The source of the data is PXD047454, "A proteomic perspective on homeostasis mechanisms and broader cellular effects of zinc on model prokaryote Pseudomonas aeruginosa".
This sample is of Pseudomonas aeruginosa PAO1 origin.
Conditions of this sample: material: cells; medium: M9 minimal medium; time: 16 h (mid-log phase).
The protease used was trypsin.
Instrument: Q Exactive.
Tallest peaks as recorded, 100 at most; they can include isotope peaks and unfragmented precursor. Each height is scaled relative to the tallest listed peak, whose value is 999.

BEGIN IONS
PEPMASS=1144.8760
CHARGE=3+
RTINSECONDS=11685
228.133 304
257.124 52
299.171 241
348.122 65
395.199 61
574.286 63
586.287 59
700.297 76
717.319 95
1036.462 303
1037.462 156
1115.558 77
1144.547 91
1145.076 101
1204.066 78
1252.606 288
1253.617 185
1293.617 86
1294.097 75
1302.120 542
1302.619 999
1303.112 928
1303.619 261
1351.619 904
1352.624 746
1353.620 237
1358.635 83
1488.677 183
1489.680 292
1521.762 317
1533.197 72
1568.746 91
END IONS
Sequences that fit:
1) LNAASEMIPVTWAEFGNLHPFAPAEQSEGYR (90%)
Formula: C155H226N40O47S
Precursor mass error: -5.3 ppm
Share of listed intensity explained: 83%
Cleavages seen: 10 of 30
Protein's organism: Pseudomonas aeruginosa
Observed mass: 3431.606 Da
Order not shown by the fragments: L1-N2, A4-E6, P9-V10, T11-L18, P20-A22, P23-E28, G29-R31
Peak annotations: 395.199 y3 | 1036.462 y9 | 1351.619 y12 | 1488.677 y13 | 1204.066 y21++ | 1302.120 y23++ | 1358.635 y24++ | 228.133 b2 | 299.171 b3 | 586.287 b6 | 717.319 b7 | 1293.617 y23-NH3++ | 700.297 b7-NH3 | 257.124 internal NAA | 348.122 internal SEM | 1037.462 y9 isotope | 1302.619 y23++ isotope | 1303.112 y23++ 2nd isotope | 1303.619 y23++ 3rd isotope | 1352.624 y12 isotope | 1353.620 y12 2nd isotope | 1489.680 y13 isotope